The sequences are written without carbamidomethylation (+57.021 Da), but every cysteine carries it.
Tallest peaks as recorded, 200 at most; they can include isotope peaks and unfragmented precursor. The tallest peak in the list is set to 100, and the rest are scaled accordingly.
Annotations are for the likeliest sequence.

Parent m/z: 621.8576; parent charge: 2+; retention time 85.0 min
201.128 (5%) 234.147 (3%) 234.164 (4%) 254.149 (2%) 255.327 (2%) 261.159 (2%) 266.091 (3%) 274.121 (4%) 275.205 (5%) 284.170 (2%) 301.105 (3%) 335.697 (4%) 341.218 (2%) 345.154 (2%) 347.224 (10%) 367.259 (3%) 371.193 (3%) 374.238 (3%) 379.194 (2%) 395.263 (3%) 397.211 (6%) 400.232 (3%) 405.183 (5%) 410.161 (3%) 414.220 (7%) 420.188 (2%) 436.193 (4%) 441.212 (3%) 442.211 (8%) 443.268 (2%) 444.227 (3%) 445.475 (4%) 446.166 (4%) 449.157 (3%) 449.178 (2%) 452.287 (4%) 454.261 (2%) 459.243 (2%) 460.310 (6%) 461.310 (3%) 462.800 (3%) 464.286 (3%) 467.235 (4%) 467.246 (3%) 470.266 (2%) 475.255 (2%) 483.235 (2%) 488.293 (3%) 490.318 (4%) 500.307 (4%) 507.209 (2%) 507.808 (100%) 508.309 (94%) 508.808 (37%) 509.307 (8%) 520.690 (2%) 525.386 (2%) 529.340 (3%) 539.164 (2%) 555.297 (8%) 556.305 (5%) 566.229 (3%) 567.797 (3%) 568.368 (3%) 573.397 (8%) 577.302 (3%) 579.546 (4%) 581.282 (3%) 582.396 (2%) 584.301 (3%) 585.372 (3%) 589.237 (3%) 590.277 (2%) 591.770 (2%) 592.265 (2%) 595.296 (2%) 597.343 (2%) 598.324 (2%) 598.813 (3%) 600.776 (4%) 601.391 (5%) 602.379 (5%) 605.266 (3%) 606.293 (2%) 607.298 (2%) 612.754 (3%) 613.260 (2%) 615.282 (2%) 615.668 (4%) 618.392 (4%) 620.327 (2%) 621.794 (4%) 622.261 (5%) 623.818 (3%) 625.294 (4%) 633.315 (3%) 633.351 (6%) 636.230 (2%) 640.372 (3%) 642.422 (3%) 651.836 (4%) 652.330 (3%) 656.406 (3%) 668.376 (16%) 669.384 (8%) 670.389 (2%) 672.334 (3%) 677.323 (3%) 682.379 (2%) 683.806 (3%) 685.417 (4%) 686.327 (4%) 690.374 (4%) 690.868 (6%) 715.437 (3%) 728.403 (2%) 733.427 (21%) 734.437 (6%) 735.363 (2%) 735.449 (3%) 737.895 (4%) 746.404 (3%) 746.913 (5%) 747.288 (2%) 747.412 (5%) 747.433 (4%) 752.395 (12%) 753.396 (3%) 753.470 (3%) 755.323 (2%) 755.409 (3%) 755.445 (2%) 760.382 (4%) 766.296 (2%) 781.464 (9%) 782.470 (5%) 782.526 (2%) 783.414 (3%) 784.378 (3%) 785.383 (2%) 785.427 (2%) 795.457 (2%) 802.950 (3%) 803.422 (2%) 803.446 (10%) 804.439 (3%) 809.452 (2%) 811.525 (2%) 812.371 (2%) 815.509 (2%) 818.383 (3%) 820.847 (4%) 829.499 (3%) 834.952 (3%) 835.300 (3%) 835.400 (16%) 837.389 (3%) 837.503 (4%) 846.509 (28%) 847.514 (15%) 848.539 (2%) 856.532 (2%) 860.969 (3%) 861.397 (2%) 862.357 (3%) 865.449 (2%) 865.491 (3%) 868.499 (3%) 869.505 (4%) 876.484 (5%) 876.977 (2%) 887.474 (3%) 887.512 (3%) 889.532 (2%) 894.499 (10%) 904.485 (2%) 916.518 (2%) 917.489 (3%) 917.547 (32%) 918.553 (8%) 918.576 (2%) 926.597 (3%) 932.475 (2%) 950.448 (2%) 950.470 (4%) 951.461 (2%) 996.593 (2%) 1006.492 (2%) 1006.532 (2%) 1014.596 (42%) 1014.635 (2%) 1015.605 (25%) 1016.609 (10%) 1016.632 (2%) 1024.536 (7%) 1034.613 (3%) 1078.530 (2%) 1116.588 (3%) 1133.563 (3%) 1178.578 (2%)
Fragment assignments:
234.15 → y2 +SK
347.22 → y3 +L
460.31 → y4 +L
573.40 → y5 +I
733.43 → y6 +C
846.51 → y7 +I
917.55 → y8 +A
1014.60 → y9 +P
507.81 → y9++
397.21 → b4
783.41 → b7 +ICI
829.50 → y7-NH3
996.59 → y9-H2O
379.19 → b4-H2O
755.41 → a7
274.12 → internal IC
395.26 → internal IPAI
442.21 → internal PAIC
555.30 → internal PAICI
668.38 → internal PAICIL
461.31 → y4 iso1
508.31 → y9++ iso1
508.81 → y9++ iso2
509.31 → y9++ iso3
556.31 → internal PAICI iso1
669.38 → internal PAICIL iso1
670.39 → internal PAICIL iso2
734.44 → y6 iso1
847.51 → y7 iso1
918.55 → y8 iso1
1015.61 → y9 iso1
1016.61 → y9 iso2
Sequence: DIPAICILLSK - 99%
Molecular formula: C56H99N13O16S
Calculated monoisotopic mass: 1241.7053 Da
Error: -3.8 ppm
Backbone bonds with an ion: 8 of 10
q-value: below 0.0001
From protein: DNA/RNA-binding protein Alba-like domain-containing protein (XAT740_LOCUS53112, A0A816DWR6)

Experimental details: Source species: Adineta vaga. Conditions of this sample: material: whole animal soluble protein extract. Digestion enzyme: trypsin. Measured on timsTOF Pro.